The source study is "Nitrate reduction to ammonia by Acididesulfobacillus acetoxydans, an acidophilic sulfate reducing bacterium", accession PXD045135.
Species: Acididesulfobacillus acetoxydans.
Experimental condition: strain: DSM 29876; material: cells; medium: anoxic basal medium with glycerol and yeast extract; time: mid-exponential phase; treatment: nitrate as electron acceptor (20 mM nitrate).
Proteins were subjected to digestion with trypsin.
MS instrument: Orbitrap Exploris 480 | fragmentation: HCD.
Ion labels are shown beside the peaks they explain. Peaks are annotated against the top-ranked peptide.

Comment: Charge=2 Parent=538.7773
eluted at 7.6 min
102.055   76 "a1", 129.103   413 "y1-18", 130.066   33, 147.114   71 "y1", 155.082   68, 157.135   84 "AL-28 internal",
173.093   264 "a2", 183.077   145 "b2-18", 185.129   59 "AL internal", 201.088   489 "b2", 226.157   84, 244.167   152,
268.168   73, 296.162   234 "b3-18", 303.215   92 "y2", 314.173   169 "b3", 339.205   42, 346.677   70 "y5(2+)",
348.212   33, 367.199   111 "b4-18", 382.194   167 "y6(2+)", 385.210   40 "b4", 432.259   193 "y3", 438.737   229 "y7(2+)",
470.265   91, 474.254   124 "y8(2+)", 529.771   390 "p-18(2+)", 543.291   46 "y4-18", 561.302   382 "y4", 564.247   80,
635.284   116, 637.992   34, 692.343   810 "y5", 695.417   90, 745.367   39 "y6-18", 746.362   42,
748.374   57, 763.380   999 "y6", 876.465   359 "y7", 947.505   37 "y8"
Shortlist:
- EALAMEERK (confidence 99%)
Modifications: none
Calculated monoisotopic mass: 1075.5332 Da
Mass error: +6.4 ppm
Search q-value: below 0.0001
Species: Acididesulfobacillus acetoxydans
Measured neutral mass: 1075.540 Da
Residues the ladder does not order: none